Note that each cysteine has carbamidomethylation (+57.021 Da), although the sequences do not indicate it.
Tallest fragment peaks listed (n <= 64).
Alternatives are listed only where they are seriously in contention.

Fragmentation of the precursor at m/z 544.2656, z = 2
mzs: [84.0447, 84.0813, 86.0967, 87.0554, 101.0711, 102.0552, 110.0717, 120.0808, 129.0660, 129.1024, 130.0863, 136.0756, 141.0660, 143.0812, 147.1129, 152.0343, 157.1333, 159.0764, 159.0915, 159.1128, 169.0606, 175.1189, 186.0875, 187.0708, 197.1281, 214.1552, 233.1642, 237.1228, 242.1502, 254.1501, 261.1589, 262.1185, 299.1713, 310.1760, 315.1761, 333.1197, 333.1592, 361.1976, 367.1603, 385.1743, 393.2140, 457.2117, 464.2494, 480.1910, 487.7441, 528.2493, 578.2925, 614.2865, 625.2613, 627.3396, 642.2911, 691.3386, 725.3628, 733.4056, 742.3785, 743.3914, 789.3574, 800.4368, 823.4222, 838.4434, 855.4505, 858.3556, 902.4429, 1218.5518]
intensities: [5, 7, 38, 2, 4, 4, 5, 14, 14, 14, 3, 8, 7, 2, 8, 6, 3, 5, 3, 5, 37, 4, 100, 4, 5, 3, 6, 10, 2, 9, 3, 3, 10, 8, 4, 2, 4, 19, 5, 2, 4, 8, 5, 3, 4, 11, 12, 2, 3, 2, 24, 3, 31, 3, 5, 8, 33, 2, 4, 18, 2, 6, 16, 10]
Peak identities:
ion	m/z
y_1	147.1129
y_2	310.1760
y_3	457.2117
y_4	528.2493
y_5	642.2911
y_6	789.3574
y_7	902.4429
b_2	186.0875
b_3	299.1713
y_1-H2O	129.1024
y_1-NH3	130.0863
y_3-CH4SO	393.2140
y_4-CH4SO	464.2494
y_5-CH4SO	578.2925
y_5-NH3	625.2613
y_6-CH4SO	725.3628
y_7-CH4SO	838.4434
b_2-NH3	169.0606
int(QI-CO)	214.1552
int(IF-CO)	233.1642
int(QI)	242.1502
int(IF)	261.1589
int(FN)	262.1185
int(NAM[+15.9949])	333.1197
int(FNAM[+15.9949])	480.1910
immonium Q-NH3	84.0447
immonium K-NH3	84.0813
immonium L/I	86.0967
immonium N	87.0554
immonium Q	101.0711
immonium F	120.0808
immonium Y	136.0756
Match: GQIFNAM[+15.9949]YK 99%
Elemental formula: C49H74N12O14S
Error: -0.2 ppm
Intensity explained: 72%
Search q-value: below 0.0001
Protein: xanthine dehydrogenase (SMACR_04084, A0A8S8ZLZ7)
Position in protein: 355-363
Organism: Sordaria macrospora
Neutral mass: 1086.517 Da
Order taken from the database: G1-Q2

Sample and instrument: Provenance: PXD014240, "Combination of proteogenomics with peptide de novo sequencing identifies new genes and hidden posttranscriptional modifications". Sample origin: Sordaria macrospora. Digestion of the proteins employed trypsin.